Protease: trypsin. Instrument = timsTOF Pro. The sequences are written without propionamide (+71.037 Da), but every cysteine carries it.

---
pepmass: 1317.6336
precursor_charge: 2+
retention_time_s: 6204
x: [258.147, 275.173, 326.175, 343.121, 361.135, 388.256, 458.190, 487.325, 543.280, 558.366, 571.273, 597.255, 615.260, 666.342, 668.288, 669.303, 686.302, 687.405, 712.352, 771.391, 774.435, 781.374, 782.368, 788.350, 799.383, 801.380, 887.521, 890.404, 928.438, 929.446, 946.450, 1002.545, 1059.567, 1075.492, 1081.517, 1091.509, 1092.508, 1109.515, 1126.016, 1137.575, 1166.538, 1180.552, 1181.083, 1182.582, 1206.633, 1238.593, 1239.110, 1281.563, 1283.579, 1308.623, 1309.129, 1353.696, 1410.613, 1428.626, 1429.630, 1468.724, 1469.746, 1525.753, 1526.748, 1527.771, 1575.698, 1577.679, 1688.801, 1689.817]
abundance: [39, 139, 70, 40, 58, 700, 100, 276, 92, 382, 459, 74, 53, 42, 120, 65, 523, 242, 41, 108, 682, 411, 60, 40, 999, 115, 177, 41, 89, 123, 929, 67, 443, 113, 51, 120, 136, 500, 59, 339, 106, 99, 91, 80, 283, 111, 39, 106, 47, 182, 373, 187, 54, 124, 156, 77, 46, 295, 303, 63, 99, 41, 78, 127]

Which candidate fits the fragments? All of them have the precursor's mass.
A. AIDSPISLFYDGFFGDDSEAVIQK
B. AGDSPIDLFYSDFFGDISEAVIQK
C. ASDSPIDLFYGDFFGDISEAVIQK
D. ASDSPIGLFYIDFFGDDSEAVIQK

It is C, ASDSPIDLFYGDFFGDISEAVIQK. Matched b and y fragment ions: 6 for A, 16 for B, 28 for C and 12 for D.

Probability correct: 99%
Labelled peaks: 275.173 y(2), 388.256 y(3), 487.325 y(4), 558.366 y(5), 687.405 y(6), 774.435 y(7), 887.521 y(8), 1002.545 y(9), 1059.567 y(10), 1206.633 y(11), 1353.696 y(12), 1468.724 y(13), 1525.753 y(14), 1688.801 y(15), 1137.575 y(20) 2+, 1181.083 y(21) 2+, 1238.593 y(22) 2+, 361.135 b(4), 458.190 b(5), 571.273 b(6), 686.302 b(7), 799.383 b(8), 946.450 b(9), 1109.515 b(10), 1166.538 b(11), 1281.563 b(12), 1428.626 b(13), 1575.698 b(14), 258.147 y(2)-NH3, 343.121 b(4)-H2O, 668.288 b(7)-H2O, 781.374 b(8)-H2O, 928.438 b(9)-H2O, 1091.509 b(10)-H2O, 1410.613 b(13)-H2O, 543.280 a(6), 771.391 a(8), 1081.517 a(10), 1308.623 p-H2O 2+, 1309.129 p-NH3 2+, 1092.508 b(10)-H2O isotope, 1429.630 b(13) isotope, 1526.748 y(14) isotope, 1689.817 y(15) isotope